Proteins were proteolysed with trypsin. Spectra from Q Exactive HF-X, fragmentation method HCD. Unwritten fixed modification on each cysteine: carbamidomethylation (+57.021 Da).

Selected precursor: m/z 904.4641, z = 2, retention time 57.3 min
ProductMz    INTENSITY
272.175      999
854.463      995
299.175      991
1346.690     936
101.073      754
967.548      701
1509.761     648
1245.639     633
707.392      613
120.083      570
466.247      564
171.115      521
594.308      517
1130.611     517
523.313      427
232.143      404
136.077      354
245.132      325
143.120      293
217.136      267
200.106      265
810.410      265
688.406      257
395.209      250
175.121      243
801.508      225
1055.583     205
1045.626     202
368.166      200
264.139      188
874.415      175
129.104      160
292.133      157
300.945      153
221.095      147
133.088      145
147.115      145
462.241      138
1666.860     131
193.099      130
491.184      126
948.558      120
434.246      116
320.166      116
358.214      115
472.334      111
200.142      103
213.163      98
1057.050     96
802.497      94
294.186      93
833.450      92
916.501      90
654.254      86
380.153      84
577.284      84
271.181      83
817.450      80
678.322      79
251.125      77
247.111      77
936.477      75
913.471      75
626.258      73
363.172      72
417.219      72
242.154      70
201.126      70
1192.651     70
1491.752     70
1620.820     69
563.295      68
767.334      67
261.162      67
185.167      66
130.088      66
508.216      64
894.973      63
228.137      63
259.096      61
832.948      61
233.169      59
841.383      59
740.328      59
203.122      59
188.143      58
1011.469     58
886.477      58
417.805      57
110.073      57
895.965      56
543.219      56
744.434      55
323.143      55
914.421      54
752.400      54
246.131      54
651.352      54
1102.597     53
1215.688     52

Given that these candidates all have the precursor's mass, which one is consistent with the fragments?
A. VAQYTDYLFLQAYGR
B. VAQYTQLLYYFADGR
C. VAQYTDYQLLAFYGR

Chosen: A (VAQYTDYLFLQAYGR). Matched fragment ions of the b and y series: 17 for A, 8 for B and 13 for C.

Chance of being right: 99%
Peaks accounted for: 101.073 (immonium Q), 120.083 (immonium F), 136.077 (immonium Y), 143.120 (a2), 171.115 (b2), 175.121 (y1), 193.099 (internal YG-CO), 200.106 (internal AQ), 221.095 (internal YG), 232.143 (y2), 233.169 (internal LF-CO), 242.154 (internal LQ), 261.162 (internal LF), 264.139 (internal QY-CO), 271.181 (a3), 292.133 (internal QY), 299.175 (b3), 363.172 (internal AQY), 380.153 (internal YTD), 395.209 (y3), 434.246 (a4), 462.241 (b4), 466.247 (y4), 543.219 (internal YTDY), 563.295 (b5), 577.284 (y5-NH3), 594.308 (y5), 678.322 (b6), 707.392 (y6), 810.410 (y13-H2O 2+), 841.383 (b7), 854.463 (y7), 967.548 (y8), 1130.611 (y9), 1245.639 (y10), 1346.690 (y11), 1491.752 (y12-H2O), 1509.761 (y12)